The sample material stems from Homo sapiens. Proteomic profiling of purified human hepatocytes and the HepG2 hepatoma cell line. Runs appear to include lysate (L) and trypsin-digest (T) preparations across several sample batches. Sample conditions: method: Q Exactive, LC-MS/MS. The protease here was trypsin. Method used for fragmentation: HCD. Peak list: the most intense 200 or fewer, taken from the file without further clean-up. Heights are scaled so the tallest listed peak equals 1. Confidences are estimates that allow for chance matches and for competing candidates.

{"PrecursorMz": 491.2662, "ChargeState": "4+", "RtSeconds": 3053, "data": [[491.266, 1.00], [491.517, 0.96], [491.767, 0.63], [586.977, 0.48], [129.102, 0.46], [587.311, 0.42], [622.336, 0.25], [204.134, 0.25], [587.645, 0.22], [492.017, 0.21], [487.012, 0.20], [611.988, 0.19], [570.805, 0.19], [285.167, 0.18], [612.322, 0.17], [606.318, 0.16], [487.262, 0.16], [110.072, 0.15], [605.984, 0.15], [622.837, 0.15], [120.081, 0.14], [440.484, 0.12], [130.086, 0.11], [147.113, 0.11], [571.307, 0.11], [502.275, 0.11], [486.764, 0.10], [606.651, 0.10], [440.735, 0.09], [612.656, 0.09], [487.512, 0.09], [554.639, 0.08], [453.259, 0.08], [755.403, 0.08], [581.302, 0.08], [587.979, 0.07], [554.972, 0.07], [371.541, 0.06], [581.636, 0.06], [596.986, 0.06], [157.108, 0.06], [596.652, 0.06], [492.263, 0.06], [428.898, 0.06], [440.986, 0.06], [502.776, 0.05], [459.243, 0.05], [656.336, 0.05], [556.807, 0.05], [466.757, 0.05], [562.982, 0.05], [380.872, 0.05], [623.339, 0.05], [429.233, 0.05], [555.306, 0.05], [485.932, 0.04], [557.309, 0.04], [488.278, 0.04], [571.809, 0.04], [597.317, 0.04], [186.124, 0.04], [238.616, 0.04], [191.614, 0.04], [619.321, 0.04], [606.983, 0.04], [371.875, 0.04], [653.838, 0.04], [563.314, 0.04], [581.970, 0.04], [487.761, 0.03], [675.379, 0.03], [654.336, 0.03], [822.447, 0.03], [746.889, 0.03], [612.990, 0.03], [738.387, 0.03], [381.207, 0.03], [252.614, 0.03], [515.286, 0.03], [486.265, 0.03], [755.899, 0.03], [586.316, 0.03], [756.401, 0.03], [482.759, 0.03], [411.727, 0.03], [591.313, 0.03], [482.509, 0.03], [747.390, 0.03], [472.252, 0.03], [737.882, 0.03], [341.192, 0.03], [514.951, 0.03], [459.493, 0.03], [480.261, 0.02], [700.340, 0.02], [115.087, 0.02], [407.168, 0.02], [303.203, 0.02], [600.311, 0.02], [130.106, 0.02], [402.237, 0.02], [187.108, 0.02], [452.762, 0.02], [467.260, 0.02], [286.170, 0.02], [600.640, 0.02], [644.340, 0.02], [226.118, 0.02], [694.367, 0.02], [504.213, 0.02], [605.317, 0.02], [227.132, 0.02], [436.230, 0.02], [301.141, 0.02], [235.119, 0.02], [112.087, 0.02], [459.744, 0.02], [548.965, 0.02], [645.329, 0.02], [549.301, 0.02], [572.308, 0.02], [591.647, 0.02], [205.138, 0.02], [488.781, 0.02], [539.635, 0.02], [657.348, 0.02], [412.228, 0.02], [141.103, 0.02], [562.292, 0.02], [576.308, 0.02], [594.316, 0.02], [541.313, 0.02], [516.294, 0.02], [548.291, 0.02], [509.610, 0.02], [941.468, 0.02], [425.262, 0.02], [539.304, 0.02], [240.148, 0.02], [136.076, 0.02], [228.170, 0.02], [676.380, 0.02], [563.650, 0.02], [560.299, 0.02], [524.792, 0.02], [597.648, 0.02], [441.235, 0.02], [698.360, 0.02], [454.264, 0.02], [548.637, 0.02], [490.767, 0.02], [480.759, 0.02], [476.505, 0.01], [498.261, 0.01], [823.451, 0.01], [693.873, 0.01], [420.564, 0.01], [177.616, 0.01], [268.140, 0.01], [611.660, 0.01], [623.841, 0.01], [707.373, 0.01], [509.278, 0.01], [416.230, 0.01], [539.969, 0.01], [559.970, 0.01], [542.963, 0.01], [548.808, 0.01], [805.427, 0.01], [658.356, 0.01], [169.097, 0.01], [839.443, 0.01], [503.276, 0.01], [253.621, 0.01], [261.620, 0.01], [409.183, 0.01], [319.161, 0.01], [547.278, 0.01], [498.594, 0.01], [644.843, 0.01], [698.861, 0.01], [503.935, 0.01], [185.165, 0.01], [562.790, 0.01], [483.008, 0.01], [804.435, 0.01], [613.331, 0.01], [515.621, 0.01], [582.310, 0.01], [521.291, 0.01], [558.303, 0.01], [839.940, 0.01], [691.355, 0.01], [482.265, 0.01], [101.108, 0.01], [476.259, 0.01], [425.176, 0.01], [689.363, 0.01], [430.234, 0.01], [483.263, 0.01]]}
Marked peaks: 147.113 -> y1 +K, 204.134 -> y2 +G, 319.161 -> y3 +N[+0.9840], 576.308 -> y5 +RT, 675.379 -> y6 +V, 822.447 -> y7 +F, 411.727 -> y7²⁺, 480.261 -> y8²⁺ +H, 755.403 -> y13²⁺, 503.935 -> y13³⁺, 839.443 -> y15²⁺ +PA, 559.970 -> y15³⁺, 285.167 -> b2 +RQ, 191.614 -> b3²⁺ +P, 453.259 -> b4 +A, 227.132 -> b4²⁺, 402.237 -> b7²⁺ +PPR, 466.757 -> b8²⁺ +E, 502.275 -> b9²⁺ +A, 570.805 -> b10²⁺ +H, 380.872 -> b10³⁺, 644.340 -> b11²⁺ +F, 693.873 -> b12²⁺ +V, 514.951 -> b13³⁺ +R, 548.637 -> b14³⁺ +T, 586.977 -> b15³⁺ +N[+0.9840], 605.984 -> b16³⁺ +G, 129.102 -> y1-H2O, 130.086 -> y1-NH3, 186.124 -> y2-H2O, 187.108 -> y2-NH3, 558.303 -> y5-H2O, 804.435 -> y7-H2O, 805.427 -> y7-NH3, 698.360 -> y12-NH3²⁺, 746.889 -> y13-NH3²⁺, 268.140 -> b2-NH3, 436.230 -> b4-NH3, 562.292 -> b10-NH3²⁺, 425.262 -> a4, 486.764 -> parent-H2O⁴⁺, 487.012 -> parent-NH3⁴⁺, 491.266 -> parent⁴⁺, 141.103 -> internal-PA-CO, 169.097 -> internal-PA, 226.118 -> internal-QP, 472.252 -> internal-VRTN[+0.9840], 101.108 -> immonium K, 110.072 -> immonium H, 112.087 -> immonium R-NH3, 120.081 -> immonium F, 130.106 -> y1-H2O isotope, 205.138 -> y2 isotope, 286.170 -> b2 isotope, 381.207 -> b10³⁺ isotope, 412.228 -> y7²⁺ isotope, 454.264 -> b4 isotope, 467.260 -> b8²⁺ isotope, 480.759 -> y8²⁺ isotope, 487.262 -> parent-NH3⁴⁺ isotope, 487.512 -> parent-NH3⁴⁺ 2nd isotope, 487.761 -> parent-NH3⁴⁺ 3rd isotope, 491.517 -> parent⁴⁺ isotope, 491.767 -> parent⁴⁺ 2nd isotope, 492.017 -> parent⁴⁺ 3rd isotope, 502.776 -> b9²⁺ isotope, 503.276 -> b9²⁺ 2nd isotope, 515.286 -> b13³⁺ isotope, 515.621 -> b13³⁺ 2nd isotope, 562.790 -> b10-NH3²⁺ isotope, 571.307 -> b10²⁺ isotope, 571.809 -> b10²⁺ 2nd isotope, 572.308 -> b10²⁺ 3rd isotope, 587.311 -> b15³⁺ isotope, 587.645 -> b15³⁺ 2nd isotope, 587.979 -> b15³⁺ 3rd isotope, 606.318 -> b16³⁺ isotope, 606.651 -> b16³⁺ 2nd isotope, 606.983 -> b16³⁺ 3rd isotope, 644.843 -> b11²⁺ isotope, 676.380 -> y6 isotope, 698.861 -> y12-NH3²⁺ isotope, 747.390 -> y13-NH3²⁺ isotope, 755.899 -> y13²⁺ isotope, 756.401 -> y13²⁺ 2nd isotope, 823.451 -> y7 isotope, 839.940 -> y15²⁺ isotope
Ranked matches: {"RQPAPPREAHFVRTN[+0.9840]GK": "99%"}
Molecular formula: C85H136N30O24
Theoretical neutral mass: 1961.0344 Da
Matched intensity: 68%
Species: Homo sapiens
Residues the ladder does not order: R1-Q2, P5-R7